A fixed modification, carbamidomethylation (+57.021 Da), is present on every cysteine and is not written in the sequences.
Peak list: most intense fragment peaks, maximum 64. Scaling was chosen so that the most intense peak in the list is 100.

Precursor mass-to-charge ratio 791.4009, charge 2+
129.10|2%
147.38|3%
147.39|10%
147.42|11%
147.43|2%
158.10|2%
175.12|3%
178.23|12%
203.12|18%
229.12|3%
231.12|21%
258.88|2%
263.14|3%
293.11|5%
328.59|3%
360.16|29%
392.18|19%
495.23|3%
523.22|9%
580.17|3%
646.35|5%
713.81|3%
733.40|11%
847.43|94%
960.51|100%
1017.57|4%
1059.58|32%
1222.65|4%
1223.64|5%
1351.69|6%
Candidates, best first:
  MVEYVLGGSPTVSSR (prob. 0.99)
Modifications: none | Elemental formula: C68H112N18O23S | Theoretical neutral mass: 1580.7868 Da | Error: +0.3 ppm | Intensity explained: 86% | Bond coverage: 8 of 14
Marked peaks:
- y1, 175.12
- a2, 203.12
- int VE, 229.12
- b2, 231.12
- int YV, 263.14
- int EY, 293.11
- b3, 360.16
- int VEY, 392.18
- a4, 495.23
- b4, 523.22
- y6, 646.35
- y7, 733.40
- y9, 847.43
- y10, 960.51
- y11, 1059.58
- y12, 1222.65
- y13, 1351.69

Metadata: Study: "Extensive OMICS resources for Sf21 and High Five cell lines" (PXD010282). Species listed for the study: Spodoptera frugiperda and Trichoplusia ni. The sample: strain: High Five; material: cells; extract: tryptic peptides, high pH reversed-phase prefractionated; method: MaxQuant Andromeda peak list, HCD FTMS. Proteolysis was carried out with trypsin. Where isotope peaks gave a fragment's charge, it was converted to its singly charged m/z.